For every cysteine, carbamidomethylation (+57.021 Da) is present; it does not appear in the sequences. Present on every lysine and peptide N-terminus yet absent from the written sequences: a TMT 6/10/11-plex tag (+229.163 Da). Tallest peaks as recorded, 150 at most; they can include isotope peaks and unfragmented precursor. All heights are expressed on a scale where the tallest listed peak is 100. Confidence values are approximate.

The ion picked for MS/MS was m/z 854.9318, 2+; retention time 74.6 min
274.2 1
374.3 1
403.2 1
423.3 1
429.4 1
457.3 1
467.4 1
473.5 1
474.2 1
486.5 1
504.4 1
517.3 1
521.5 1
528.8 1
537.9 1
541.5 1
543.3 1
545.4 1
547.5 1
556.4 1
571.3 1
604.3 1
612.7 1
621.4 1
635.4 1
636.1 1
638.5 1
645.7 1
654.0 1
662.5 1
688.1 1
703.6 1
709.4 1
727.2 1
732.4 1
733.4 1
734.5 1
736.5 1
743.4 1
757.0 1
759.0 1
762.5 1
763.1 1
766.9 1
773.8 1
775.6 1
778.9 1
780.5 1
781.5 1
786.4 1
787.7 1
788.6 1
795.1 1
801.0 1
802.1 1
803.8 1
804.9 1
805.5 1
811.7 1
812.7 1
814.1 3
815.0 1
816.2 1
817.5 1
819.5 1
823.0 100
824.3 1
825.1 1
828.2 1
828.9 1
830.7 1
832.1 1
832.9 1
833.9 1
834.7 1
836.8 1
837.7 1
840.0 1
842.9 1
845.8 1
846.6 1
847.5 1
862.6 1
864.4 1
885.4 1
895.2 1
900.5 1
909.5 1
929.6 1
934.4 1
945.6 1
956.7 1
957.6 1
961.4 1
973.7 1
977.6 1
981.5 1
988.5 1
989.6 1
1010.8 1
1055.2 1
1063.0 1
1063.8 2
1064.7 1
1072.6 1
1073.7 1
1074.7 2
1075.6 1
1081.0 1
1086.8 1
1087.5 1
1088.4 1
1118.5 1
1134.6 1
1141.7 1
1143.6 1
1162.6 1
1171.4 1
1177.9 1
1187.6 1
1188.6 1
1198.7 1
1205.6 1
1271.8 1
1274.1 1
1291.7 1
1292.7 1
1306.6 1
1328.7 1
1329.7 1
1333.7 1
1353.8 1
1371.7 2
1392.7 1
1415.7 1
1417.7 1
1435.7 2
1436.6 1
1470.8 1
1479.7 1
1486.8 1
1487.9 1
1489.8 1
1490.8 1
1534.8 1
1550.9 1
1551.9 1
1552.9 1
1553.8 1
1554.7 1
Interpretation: SGM[Oxidation]NPIQTMTEVR
Probability: 0.85
Modifications: oxidation on M3; Cleavages seen: 0 of 12; From protein: T-complex protein 1 subunit epsilon (CCT5, P48643); Position in protein: 466-478; Protein's organism: Homo sapiens; Termini: one end was not made by the enzyme
Marked peaks: nothing assigned

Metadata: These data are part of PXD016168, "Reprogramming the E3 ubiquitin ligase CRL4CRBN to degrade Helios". Source species: Homo sapiens. Conditions of this sample: run type: fraction series; strain: Jurkat; material: cells; health: T-cell acute lymphoblastic leukemia cell line; time: 4 hours; tmt channels: vehicle (DMSO) x3, ALV1 1 µM, ALV2 1 µM; fraction: 15. Protein digestion was performed with trypsin. Instrument: Orbitrap Fusion Lumos, CID. Fragment tolerance: 0.5 m/z.